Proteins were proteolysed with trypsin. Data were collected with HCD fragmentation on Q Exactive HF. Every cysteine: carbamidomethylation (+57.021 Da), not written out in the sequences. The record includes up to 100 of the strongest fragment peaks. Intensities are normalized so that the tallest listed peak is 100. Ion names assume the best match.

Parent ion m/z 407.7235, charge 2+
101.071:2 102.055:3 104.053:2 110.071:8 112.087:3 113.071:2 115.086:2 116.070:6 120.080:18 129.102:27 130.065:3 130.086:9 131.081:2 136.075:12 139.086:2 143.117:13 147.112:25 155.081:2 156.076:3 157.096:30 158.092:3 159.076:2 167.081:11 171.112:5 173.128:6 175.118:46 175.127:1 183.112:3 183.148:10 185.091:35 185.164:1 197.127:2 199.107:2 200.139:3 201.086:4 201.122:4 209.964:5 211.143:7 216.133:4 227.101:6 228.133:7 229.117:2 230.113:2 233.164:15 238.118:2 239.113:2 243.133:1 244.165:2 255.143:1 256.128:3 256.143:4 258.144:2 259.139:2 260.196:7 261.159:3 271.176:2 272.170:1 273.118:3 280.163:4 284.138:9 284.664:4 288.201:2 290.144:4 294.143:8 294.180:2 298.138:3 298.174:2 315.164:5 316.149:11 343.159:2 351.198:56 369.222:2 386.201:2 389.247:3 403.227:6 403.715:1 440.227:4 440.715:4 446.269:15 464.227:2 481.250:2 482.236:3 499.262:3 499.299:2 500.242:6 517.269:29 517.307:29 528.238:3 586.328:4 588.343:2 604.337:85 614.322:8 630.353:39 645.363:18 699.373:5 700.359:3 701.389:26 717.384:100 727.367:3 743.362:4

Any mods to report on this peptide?
None to report.

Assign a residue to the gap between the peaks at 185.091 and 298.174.
The step is 113.083; leucine or isoleucine (L/I) has residue mass 113.084 and matches it.

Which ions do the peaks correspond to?
* 175.12 = y1
* 290.14 = y2
* 403.23 = y3
* 517.27 = y4
* 259.14 = y4 2+
* 630.35 = y5
* 717.38 = y6
* 185.09 = b2
* 298.17 = b3
* 158.09 = y1-NH3
* 273.12 = y2-NH3
* 386.20 = y3-NH3
* 499.26 = y4-H2O
* 500.24 = y4-NH3
* 699.37 = y6-H2O
* 700.36 = y6-NH3
* 167.08 = b2-H2O
* 280.16 = b3-H2O
* 157.10 = a2
* 315.16 = internal SIN
* 343.16 = internal NLD
* 112.09 = imm(R-NH3)

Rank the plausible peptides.
1. PSINLDR - 99%

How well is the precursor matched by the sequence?
-2.5 ppm, based on a calculated m/z of 407.7245.